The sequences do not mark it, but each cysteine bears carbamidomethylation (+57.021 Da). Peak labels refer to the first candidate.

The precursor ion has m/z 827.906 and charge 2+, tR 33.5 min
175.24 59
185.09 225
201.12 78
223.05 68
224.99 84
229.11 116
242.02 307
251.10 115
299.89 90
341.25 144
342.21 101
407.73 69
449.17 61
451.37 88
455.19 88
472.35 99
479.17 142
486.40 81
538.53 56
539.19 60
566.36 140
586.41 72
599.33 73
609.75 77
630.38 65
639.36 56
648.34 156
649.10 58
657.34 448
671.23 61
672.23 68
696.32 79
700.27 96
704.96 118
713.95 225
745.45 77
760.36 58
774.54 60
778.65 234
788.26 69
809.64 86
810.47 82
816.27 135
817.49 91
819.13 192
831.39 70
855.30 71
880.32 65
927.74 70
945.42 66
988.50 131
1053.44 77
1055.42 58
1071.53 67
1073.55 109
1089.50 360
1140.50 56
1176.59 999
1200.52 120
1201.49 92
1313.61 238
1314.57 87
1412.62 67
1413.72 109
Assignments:
y1 +R(+10) 185.09
y4 +SVD 486.40
y5 +I 599.33
y6 +T 700.27
y8 +CQ 988.50
y9 +T 1089.50
y10 +S 1176.59
y11 +H 1313.61
y11^2+ 657.34
y12^2+ +L 713.95
y13^2+ +E 778.65
b2 +VE 229.11
b3 +L 342.21
b4 +H 479.17
b5 +S 566.36
y9-H2O 1071.53
y11-H2O^2+ 648.34
y12-H2O^2+ 704.96
a2 201.12
a6 639.36
parent-H2O^2+ 819.13
y11 iso1 1314.57
Best candidate: VELHSTCQTISVDR(+10), very high, 99%
Chemical formula: C61[13C]6H113N17[15N]4O25S; Monoisotopic mass: 1653.8020 Da; Intensity explained: 55%; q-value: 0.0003

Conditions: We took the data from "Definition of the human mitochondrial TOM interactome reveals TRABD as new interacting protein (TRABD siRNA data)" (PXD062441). Sample from Homo sapiens. Sample conditions: strain: HEK293 Flp-In T-REx; material: whole cell lysate; medium: SILAC DMEM high glucose with 10% dialyzed FBS; time: 72 h after siRNA transfection; silac mix: TRABD siRNA versus non-targeting siRNA. Cleavage enzyme: trypsin. MS/MS on Orbitrap Ascend, fragmentation by HCD. Fragment tolerance: 0.5 m/z.